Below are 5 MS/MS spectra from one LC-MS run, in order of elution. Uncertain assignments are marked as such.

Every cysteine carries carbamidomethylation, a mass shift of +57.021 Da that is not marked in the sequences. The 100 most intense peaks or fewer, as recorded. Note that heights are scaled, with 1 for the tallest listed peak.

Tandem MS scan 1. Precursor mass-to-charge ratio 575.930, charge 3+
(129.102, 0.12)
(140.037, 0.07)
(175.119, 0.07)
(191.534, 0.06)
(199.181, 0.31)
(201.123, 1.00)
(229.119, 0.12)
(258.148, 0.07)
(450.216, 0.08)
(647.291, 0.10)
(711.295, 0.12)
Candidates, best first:
* DLADKETLENM[+15.9949]M[+15.9949]QR - probable
Monoisotopic mass: 1724.7709 Da
Share of listed intensity explained: 70%
Annotated peaks:
175.119  y1
450.216  y3
711.295  y5
229.119  b2
647.291  y10-H2O++
201.123  a2

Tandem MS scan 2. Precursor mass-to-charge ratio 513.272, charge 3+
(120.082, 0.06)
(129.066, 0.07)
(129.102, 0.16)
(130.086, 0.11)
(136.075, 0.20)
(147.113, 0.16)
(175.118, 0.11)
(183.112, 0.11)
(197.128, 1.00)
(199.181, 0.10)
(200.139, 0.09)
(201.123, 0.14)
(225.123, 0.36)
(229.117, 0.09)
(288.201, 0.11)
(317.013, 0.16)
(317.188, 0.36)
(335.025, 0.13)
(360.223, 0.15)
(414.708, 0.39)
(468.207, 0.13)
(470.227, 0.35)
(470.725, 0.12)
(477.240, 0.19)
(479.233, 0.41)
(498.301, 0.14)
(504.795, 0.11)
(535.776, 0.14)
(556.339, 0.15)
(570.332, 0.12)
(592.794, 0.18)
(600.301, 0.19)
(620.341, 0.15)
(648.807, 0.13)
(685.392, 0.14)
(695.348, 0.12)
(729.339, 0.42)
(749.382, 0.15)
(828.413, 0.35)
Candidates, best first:
* LLRDYQELM[+15.9949]NVK - probable
Monoisotopic mass: 1536.7970 Da
Share of listed intensity explained: 19%
Annotated peaks:
147.113  y1
360.223  y3
620.341  y5
749.382  y6
498.301  b4
129.102  y1-H2O
130.086  y1-NH3
556.339  y5-CH4SO
199.181  a2
136.075  Imm-Y

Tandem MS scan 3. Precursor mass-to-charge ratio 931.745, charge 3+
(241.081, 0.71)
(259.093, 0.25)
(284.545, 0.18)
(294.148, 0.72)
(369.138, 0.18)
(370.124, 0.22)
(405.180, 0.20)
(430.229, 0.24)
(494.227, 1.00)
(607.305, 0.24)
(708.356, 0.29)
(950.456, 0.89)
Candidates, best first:
* QPSKEEEEEEEEEQLNQTLAEM[+15.9949]K - uncertain
Annotated peaks:
294.148  y2
494.227  y4
607.305  y5
708.356  y6
950.456  y8
405.180  y3-H2O
430.229  y4-CH4SO
241.081  internal-EE-H2O
259.093  internal-EE

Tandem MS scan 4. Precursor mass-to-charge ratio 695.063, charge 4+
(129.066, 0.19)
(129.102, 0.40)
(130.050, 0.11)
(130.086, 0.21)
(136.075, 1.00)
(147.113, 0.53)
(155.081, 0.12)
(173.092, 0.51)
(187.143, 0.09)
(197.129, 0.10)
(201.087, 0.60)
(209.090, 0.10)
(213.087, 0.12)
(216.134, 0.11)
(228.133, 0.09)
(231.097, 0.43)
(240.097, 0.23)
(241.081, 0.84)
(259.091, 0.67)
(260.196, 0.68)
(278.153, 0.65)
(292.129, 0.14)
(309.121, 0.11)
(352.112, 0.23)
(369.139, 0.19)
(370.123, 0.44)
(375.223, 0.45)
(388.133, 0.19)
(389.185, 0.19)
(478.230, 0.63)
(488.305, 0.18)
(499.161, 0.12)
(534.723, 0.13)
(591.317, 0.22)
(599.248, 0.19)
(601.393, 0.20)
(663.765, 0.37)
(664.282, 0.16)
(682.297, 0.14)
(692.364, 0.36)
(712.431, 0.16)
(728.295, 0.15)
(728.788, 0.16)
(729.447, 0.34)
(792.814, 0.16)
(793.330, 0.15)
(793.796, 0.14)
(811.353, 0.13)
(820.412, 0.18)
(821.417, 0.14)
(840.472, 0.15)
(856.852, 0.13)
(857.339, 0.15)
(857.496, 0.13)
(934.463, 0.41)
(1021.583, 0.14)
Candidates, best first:
* QPSKEEEEEEEEEQLNQTLAEMK - probable
Monoisotopic mass: 2776.2233 Da
Share of listed intensity explained: 39%
Annotated peaks:
147.113  y1
278.153  y2
478.230  y4
591.317  y5
692.364  y6
934.463  y8
129.102  y1-H2O
130.086  y1-NH3
389.185  y3-H2O
209.090  b2-NH3
682.297  b6-NH3
811.353  b7-NH3
534.723  b9-H2O++
599.248  b10-H2O++
663.765  b11-H2O++
728.295  b12-H2O++
728.788  b12-NH3++
792.814  b13-H2O++
857.339  b14-NH3++
370.123  internal-EEE-H2O
388.133  internal-EEE

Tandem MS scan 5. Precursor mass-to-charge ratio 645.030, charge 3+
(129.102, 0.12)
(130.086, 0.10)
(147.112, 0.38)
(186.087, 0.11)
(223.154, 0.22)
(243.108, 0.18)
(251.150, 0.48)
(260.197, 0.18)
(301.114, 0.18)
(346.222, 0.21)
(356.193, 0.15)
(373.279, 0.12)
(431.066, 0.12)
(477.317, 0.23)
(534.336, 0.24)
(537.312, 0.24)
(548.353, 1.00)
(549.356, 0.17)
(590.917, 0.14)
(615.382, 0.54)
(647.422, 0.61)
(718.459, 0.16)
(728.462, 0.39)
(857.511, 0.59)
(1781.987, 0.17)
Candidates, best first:
* HILLAVANDEELNQLLK - secure
Monoisotopic mass: 1932.0680 Da
Share of listed intensity explained: 87%
Annotated peaks:
147.112  y1
260.197  y2
373.279  y3
615.382  y5
728.462  y6
857.511  y7
251.150  b2
477.317  b4
548.353  b5
647.422  b6
718.459  b7
129.102  y1-H2O
130.086  y1-NH3
346.222  b3-H2O
223.154  a2
186.087  internal-AN
243.108  internal-NQ
301.114  internal-AND
356.193  internal-LNQ
549.356  b5 isotope

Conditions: The sample analysed here came from Homo sapiens. Anti-V5 immunoprecipitation from transfected SK-N-AS lysates, soft elution, short SDS-PAGE, in-gel trypsin digestion; nanoAcquity C18 nanoLC, 90 min gradient, Q Exactive positive ESI, top-10 DDA with HCD. The sample: strain: SK-N-AS; material: cell lysate; treatment: anti-V5 immunoprecipitation; time: 24 h after transfection; extract: V5 immunoprecipitate eluate; method: nanoLC C18, positive mode, DDA, Q Exactive. The protease used was trypsin.